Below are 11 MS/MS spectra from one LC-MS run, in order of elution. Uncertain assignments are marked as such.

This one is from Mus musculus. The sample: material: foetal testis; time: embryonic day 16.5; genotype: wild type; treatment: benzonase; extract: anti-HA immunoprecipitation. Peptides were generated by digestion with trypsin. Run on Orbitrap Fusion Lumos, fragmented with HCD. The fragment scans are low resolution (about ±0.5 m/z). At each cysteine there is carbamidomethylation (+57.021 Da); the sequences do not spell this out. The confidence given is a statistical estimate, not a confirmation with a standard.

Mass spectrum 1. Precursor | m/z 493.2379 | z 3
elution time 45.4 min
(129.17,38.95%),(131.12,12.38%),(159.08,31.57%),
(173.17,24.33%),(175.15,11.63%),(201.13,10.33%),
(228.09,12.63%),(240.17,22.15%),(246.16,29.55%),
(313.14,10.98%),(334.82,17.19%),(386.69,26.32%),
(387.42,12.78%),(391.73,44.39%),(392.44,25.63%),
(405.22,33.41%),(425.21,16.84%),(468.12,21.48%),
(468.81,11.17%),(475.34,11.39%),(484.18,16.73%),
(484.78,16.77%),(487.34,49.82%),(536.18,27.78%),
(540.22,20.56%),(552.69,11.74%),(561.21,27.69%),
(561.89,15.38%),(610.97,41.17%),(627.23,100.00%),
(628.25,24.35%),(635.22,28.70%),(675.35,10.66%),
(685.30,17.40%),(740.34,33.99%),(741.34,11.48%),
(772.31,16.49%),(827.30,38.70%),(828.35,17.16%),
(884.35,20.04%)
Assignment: EKVWYHVCSNR
Confidence: 95%
Calculated monoisotopic mass: 1476.6932 Da
Peaks accounted for: 159.08 [W immonium], 175.15 [y1], 240.17 [b2-H2O], 386.69 [y6++], 468.12 [y7++], 487.34 [prec-H2O+++], 536.18 [y4], 561.21 [y8++], 610.97 [y9++], 635.22 [y5], 772.31 [y6]

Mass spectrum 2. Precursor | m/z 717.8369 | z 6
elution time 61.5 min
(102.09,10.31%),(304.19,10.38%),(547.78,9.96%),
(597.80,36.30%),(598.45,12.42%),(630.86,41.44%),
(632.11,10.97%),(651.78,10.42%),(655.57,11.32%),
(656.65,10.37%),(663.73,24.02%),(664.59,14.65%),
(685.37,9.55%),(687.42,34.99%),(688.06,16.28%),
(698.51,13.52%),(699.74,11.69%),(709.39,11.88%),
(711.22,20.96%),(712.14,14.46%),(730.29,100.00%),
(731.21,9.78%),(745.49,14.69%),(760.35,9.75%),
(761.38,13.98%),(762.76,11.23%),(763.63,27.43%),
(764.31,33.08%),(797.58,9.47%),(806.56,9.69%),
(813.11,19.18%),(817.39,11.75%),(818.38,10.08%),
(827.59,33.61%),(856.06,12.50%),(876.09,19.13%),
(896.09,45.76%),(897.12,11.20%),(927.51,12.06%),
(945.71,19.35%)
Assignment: [Acetyl]-AEPLLTEHQHQPQTSNCTGAAVVHEEHTSERPPSAEER
Confidence: 90%
Calculated monoisotopic mass: 4300.9792 Da
Peaks accounted for: 304.19 [y2], 663.73 [b11++], 698.51 [y12++], 711.22 [y19+++], 730.29 [y20+++], 817.39 [y22+++], 896.09 [y15++], 927.51 [b16++], 945.71 [y16++]

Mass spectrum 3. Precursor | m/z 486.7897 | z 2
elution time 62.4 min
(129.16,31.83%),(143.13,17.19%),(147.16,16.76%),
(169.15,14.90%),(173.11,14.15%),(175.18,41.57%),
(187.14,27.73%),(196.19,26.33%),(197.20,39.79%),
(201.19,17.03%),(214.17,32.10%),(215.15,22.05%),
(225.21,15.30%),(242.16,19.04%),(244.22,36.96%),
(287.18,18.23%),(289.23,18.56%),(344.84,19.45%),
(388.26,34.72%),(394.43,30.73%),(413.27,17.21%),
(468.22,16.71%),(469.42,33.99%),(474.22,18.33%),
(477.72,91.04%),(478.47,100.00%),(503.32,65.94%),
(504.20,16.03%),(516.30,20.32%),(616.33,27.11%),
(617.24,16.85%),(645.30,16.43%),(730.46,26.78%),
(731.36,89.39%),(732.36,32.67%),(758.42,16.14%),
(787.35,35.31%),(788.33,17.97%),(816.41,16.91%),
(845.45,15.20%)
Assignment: RGFIPNIR
Confidence: 50%
Peaks accounted for: 129.16 [a1], 175.18 [y1], 196.19 [b2-H2O], 197.20 [b2-NH3], 214.17 [b2], 474.22 [b4], 477.72 [prec-H2O++], 816.41 [y7]

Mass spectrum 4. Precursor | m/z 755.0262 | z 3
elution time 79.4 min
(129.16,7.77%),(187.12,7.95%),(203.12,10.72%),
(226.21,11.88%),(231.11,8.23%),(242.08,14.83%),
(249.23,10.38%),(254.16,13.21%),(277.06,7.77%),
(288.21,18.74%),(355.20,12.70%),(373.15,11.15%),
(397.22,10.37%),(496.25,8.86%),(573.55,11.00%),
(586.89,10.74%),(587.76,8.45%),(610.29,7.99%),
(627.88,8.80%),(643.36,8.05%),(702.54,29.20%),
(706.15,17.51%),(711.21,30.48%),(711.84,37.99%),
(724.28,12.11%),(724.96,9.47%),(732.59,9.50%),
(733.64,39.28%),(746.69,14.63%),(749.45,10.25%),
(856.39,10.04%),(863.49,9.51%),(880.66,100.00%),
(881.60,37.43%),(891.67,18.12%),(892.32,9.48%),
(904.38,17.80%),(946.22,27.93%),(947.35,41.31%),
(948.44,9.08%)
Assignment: ASTIMPSSSFHVNPTSSEDLR
Confidence: 90%
Calculated monoisotopic mass: 2262.0587 Da
Peaks accounted for: 187.12 [b4++], 242.08 [b3-H2O], 288.21 [y2], 355.20 [b4-H2O], 373.15 [b4], 496.25 [b10-H2O++], 627.88 [y11++], 702.54 [y19+++], 706.15 [y6], 880.66 [y16++], 904.38 [y8], 946.22 [y17++]

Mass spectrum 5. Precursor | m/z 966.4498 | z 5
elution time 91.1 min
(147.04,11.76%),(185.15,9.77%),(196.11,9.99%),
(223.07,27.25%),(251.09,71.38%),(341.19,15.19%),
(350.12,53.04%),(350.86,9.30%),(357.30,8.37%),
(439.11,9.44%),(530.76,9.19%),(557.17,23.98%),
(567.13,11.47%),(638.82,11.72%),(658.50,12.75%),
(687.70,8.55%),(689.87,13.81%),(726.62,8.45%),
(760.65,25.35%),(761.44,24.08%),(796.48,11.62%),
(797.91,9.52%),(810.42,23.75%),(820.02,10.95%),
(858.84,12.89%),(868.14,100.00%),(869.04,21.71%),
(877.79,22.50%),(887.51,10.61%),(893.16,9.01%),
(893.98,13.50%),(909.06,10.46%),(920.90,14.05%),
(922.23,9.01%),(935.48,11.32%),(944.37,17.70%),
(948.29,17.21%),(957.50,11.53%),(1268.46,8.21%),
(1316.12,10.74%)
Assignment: unassigned

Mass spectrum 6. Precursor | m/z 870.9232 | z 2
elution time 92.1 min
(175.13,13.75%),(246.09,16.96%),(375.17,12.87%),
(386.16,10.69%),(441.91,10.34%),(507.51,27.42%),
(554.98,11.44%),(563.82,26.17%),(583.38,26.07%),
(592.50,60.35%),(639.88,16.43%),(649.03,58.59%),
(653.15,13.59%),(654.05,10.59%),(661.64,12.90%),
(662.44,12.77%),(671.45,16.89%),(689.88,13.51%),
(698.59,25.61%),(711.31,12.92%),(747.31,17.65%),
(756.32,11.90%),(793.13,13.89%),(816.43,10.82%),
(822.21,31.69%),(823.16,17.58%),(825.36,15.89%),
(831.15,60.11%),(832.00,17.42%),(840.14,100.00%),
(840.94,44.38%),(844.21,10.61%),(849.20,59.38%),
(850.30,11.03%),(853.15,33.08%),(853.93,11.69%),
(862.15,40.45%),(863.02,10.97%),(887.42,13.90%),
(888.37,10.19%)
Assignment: unassigned

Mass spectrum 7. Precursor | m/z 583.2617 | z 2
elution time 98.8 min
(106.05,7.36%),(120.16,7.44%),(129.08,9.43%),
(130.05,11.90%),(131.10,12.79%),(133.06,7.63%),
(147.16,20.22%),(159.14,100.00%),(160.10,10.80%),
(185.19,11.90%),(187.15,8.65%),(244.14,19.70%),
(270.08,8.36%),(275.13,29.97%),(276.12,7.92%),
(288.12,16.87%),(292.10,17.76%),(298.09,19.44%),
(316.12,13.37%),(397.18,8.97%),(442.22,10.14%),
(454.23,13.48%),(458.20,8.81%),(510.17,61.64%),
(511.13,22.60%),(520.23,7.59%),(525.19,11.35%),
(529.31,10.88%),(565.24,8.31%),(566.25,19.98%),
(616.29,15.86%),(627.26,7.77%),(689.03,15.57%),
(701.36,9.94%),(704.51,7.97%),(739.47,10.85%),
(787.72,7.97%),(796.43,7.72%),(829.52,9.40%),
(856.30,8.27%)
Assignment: not identified

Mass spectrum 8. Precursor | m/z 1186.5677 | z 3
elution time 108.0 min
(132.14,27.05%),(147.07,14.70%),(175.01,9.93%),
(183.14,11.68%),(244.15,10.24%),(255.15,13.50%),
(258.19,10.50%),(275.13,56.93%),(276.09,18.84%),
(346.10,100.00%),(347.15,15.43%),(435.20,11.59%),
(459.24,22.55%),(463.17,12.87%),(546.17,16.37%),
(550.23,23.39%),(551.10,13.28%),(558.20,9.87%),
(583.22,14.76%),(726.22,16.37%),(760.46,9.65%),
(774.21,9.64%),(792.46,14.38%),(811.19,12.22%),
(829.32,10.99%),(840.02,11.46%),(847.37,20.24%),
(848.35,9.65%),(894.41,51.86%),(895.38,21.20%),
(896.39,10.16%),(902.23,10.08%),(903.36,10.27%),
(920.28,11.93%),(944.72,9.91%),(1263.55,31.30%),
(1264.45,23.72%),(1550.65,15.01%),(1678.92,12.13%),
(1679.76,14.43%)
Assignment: NCALSMDQIPDLHSPLSPISESPSSPAYSTVTR
Confidence: 90%
Calculated monoisotopic mass: 3556.6814 Da
Peaks accounted for: 175.01 [y1], 258.19 [y2-H2O or b2-NH3], 275.13 [b2], 346.10 [b3], 459.24 [b4 or y4-NH3], 546.17 [b5], 583.22 [y11++], 726.22 [y6], 774.21 [b7-H2O], 840.02 [y16++], 894.41 [y8], 895.38 [y8 isotope], 902.23 [b8-H2O], 903.36 [b8-NH3], 920.28 [b8], 1263.55 [y24++], 1550.65 [y29++], 1678.92 [y16], 1679.76 [b15]

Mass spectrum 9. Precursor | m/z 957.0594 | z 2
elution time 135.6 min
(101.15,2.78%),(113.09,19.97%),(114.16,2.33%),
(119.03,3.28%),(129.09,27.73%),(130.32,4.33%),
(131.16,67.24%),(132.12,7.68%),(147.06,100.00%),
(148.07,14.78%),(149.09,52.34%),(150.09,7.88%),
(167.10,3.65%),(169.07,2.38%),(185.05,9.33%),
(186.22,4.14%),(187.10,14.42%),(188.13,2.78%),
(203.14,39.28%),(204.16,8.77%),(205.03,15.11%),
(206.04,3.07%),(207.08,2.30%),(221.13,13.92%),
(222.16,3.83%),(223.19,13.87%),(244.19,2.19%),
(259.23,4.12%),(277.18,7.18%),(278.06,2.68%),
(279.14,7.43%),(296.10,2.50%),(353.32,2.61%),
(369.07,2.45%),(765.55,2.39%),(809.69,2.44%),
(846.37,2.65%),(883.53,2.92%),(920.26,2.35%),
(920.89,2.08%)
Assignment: not identified

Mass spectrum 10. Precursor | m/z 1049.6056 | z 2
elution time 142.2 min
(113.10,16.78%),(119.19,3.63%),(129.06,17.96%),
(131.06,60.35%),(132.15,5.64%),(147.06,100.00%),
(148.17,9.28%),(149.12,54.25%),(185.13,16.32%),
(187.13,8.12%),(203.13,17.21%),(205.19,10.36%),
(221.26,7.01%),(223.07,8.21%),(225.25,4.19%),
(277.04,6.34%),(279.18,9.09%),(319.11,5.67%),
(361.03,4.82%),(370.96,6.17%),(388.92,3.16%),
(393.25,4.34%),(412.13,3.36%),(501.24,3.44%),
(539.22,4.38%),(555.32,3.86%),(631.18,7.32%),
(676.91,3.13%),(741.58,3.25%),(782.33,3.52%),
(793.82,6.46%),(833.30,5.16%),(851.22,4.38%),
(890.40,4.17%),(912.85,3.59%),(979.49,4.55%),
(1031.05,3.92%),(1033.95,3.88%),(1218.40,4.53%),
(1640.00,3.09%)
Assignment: no reliable match

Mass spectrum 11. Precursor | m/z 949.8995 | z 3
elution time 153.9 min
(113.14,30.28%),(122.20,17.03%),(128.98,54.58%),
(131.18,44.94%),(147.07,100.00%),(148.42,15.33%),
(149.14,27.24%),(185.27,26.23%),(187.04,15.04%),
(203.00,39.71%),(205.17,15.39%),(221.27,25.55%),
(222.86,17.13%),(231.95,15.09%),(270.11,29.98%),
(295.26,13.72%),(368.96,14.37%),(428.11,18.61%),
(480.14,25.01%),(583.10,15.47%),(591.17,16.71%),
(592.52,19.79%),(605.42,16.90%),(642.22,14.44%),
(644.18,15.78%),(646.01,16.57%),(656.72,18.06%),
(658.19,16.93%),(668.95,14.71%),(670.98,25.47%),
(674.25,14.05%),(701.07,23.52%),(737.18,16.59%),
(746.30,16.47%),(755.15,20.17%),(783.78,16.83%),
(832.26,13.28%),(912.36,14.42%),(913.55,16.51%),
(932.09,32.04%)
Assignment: not identified